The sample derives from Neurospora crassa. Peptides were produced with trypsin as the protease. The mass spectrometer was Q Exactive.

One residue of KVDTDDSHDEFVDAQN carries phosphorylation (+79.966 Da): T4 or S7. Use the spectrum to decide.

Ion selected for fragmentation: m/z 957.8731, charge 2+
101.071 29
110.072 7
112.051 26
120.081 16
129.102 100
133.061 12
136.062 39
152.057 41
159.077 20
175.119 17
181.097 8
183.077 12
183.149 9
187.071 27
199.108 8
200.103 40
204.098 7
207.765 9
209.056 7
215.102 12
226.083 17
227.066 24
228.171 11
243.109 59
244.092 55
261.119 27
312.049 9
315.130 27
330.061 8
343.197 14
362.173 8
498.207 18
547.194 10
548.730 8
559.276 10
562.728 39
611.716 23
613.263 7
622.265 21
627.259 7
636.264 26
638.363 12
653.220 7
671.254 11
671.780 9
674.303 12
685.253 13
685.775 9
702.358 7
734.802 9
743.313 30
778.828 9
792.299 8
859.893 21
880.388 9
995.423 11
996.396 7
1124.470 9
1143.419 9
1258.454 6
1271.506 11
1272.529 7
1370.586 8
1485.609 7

site: S7 | peptide: KVDTDDS(ph)HDEFVDAQN. S7 fits b5 at 559.276 and b6 at 674.303; the alternative, T4, fails to.

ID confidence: almost certain, 98%
Matched peaks:
101.071	Q immonium
110.072	H immonium
120.081	F immonium
133.061	y1
228.171	b2
243.109	y2-H2O
244.092	y2-NH3
261.119	y2
315.130	y3-NH3
343.197	b3
362.173	int(FVD)
498.207	b9-H3PO4++
547.194	b9++
559.276	b5
562.728	b10-H3PO4++
611.716	b10++
636.264	b11-H3PO4++
674.303	b6
685.253	b11++
743.313	b7-H3PO4
778.828	b14-H3PO4++
792.299	b13++
880.388	b8-H3PO4
1271.506	b11-H3PO4
1370.586	b12-H3PO4
1485.609	b13-H3PO4